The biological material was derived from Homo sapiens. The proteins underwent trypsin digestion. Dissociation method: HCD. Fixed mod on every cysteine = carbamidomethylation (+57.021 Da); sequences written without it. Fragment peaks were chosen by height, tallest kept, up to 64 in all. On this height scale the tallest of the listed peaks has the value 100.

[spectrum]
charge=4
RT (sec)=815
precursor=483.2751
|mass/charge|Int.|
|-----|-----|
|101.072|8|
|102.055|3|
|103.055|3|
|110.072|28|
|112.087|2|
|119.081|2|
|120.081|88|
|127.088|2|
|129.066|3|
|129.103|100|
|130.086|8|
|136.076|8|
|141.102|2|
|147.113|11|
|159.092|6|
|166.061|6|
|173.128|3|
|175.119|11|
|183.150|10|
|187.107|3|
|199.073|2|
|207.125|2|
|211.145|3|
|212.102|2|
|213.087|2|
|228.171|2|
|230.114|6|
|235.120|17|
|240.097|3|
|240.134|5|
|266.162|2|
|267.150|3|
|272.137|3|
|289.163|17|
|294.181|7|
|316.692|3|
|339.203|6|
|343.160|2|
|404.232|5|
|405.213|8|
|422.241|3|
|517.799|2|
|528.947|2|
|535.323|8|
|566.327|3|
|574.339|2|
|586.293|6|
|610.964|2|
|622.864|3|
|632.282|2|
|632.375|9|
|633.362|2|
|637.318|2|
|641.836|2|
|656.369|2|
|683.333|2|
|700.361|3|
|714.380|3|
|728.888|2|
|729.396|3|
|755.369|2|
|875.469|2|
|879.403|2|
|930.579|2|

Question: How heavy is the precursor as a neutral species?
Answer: Using (m/z − 1.00728) × 4, the mass is 1929.071 Da.

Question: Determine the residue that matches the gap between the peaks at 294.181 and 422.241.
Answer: The observed gap, 128.060, agrees with the residue mass of glutamine (Q), 128.059.

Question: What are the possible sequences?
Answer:
#1 KVTQQDVKKENPLQFK	0.99

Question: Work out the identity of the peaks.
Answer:
y1+: 147.113
y2+: 294.181
y3+: 422.241
y4+: 535.323
y5+: 632.375
y5++: 316.692
y7+: 875.469
y9++: 566.327
b2+: 228.171
b6+: 700.361
y1-H2O+: 129.103
y1-NH3+: 130.086
y3-NH3+: 405.213
y6-NH3+: 729.396
y12-NH3++: 728.888
b2-NH3+: 211.145
b6-NH3+: 683.333
internal PLQ: 339.203
internal QDV: 343.160
imm. Q: 101.072
imm. E: 102.055
imm. F: 120.081

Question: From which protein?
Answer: Radixin (RDX, P35241), residues 64 to 79.

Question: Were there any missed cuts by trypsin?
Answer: Missed after K1, K8 and K9; count 3.